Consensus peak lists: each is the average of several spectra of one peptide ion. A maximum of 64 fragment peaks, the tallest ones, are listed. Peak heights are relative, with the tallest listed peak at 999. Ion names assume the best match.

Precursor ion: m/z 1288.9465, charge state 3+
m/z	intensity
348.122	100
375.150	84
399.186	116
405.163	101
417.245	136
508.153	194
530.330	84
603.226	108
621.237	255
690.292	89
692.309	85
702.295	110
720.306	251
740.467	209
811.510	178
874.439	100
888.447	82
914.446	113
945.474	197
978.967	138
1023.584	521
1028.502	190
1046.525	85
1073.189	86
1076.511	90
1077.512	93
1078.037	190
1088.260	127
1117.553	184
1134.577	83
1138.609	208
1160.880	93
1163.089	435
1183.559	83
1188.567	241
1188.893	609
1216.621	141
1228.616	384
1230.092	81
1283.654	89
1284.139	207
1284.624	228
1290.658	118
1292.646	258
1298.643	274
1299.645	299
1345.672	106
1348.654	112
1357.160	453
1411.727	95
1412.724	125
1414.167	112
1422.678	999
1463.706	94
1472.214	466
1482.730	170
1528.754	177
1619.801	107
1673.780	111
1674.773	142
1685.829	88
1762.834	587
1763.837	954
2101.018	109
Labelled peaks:
| m/z | ion |
|---|---|
| 874.439 | y8 |
| 945.474 | y9 +A |
| 1046.525 | y10 +T |
| 1117.553 | y11 +A |
| 1216.621 | y12 +V |
| 1345.672 | y13 +E |
| 1482.730 | y14 +H |
| 1619.801 | y15 +H |
| 914.446 | y17(2+) +AH |
| 978.967 | y18(2+) +E |
| 1028.502 | y19(2+) +V |
| 1078.037 | y20(2+) +V |
| 1134.577 | y21(2+) +L |
| 1163.089 | y22(2+) +G |
| 1228.616 | y23(2+) +M |
| 1292.646 | y24(2+) +Q |
| 1357.160 | y25(2+) +E |
| 1348.654 | y25-NH3(2+) |
Matches:
  IRSEM[Oxidation]C[Carbamidomethyl]LVM[Oxidation]EQMGLVVEAHHHEVATAGQNEVATR 95%
PTMs: oxidation on M5, carbamidomethylation on C6 and oxidation on M9
Molecular formula: C159H262N50O54S4
Calculated monoisotopic mass: 3863.8175 Da
Share of listed intensity explained: 26%
Protein match: Glutamine synthetase (glnA, P0A9C5)
Taxon: Escherichia coli
Order taken from the database: I1-M9, A18-H19, G27-R34

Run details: Species sampled: Escherichia coli. Fragmentation type: HCD.